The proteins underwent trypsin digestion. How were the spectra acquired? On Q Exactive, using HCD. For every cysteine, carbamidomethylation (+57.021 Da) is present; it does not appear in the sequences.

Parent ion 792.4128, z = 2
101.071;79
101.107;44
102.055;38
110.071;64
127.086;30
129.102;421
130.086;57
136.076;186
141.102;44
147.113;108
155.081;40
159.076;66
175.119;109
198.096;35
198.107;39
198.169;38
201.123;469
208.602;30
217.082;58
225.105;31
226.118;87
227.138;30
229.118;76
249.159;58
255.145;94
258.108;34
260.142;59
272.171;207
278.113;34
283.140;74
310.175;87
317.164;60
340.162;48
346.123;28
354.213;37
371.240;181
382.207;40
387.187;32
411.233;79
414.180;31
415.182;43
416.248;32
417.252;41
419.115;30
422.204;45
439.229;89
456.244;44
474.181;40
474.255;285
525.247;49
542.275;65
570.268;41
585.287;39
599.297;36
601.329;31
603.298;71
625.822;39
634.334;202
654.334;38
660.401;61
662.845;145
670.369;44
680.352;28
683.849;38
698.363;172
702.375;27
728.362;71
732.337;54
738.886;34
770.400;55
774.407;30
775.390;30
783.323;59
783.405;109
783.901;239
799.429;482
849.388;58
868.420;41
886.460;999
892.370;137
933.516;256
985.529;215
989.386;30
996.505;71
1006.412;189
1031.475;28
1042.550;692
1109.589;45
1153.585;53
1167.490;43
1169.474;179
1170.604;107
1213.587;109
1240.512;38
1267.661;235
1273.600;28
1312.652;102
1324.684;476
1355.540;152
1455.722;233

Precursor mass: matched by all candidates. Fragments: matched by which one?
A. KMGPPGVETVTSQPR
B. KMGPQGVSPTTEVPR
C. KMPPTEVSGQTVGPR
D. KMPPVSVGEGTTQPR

B: KMGPQGVSPTTEVPR. b and y ions matched in the spectrum: 13 for A, 23 for B, 9 for C and 9 for D.

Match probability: 0.99
Ion assignments: 175.119 [y1], 272.171 [y2], 371.240 [y3], 601.329 [y5], 702.375 [y6], 799.429 [y7], 886.460 [y8], 985.529 [y9], 1042.550 [y10], 1170.604 [y11], 1267.661 [y12], 634.334 [y12++], 1324.684 [y13], 662.845 [y13++], 1455.722 [y14], 728.362 [y14++], 260.142 [b2], 317.164 [b3], 542.275 [b5], 599.297 [b6], 698.363 [b7], 1213.587 [b12], 1312.652 [b13], 255.145 [y2-NH3], 354.213 [y3-NH3], 1153.585 [y11-NH3], 625.822 [y12-NH3++], 654.334 [y13-NH3++], 525.247 [b5-NH3], 680.352 [b7-H2O], 101.107 [a1], 670.369 [a7], 783.405 [p-H2O++], 783.901 [p-NH3++], 127.086 [int(GP-CO)], 155.081 [int(GP)], 226.118 [int(PQ)], 283.140 [int(GPQ)], 340.162 [int(GPQG)], 382.207 [int(PQGV)], 387.187 [int(SPTT)], 414.180 [int(MGPQ)], 101.071 [imm. Q], 102.055 [imm. E]
Probable co-eluting peptide: DINAYNCEEPTEK (2+), giving 147.113 [y1], 229.118 [b2], 474.255 [y4], 603.298 [y5], 732.337 [y6], 892.370 [y7], 1006.412 [y8], 1169.474 [y9], 1240.512 [y10]